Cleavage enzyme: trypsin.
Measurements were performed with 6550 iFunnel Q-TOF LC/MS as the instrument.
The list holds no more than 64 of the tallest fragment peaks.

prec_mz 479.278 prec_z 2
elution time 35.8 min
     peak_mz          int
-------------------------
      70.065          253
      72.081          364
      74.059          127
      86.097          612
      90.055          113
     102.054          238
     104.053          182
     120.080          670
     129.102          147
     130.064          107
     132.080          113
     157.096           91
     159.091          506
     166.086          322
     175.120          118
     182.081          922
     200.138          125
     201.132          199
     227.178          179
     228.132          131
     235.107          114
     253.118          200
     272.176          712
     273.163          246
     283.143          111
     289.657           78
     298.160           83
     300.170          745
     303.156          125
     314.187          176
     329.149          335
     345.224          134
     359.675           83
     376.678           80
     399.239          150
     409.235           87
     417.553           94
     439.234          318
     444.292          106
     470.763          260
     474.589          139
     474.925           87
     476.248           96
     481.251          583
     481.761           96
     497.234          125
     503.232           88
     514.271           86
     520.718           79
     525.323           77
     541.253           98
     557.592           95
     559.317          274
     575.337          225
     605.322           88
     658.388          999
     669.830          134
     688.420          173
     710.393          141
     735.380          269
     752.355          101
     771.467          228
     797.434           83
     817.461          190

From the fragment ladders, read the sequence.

The precursor appears at m/z 479.278 with charge 2+; its neutral mass is 956.541 Da.

Starting from water plus a proton (19.018), the y series reads from the C-terminus:
y1 175.120: +156.102 = R
y3 345.224: +170.104 = a gap (could be A + V, or G + L/I, in either order)
y4 444.292: +99.068 = V
y5 559.317: +115.025 = D
y6 658.388: +99.071 = V
y7 771.467: +113.079 = L/I
Step from the final y ion to the whole peptide (MH+): 186.08 = W

Stepping through the b ions from the N-terminus, beginning from a proton (1.007):
b2 300.170: +299.163 = a gap (could be L/I + W, in either order)
b3 399.239: +99.069 = V

That gives WLVDV<gap 170.104>R; these steps do not settle the rest. Read L as L or I.

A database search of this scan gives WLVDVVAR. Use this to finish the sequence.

- VA: calculated 170.106, observed 170.104
Its calculated mass is 956.544 Da, and the precursor gives 956.541.

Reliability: 99%
Fragment ions:
  72.081 imm V
  86.097 imm L/I
  159.091 imm W
  175.120 y1
  272.176 a2
  300.170 b2
  345.224 y3
  399.239 b3
  444.292 y4
  470.763 parent-NH3++
  559.317 y5
  658.388 y6
  771.467 y7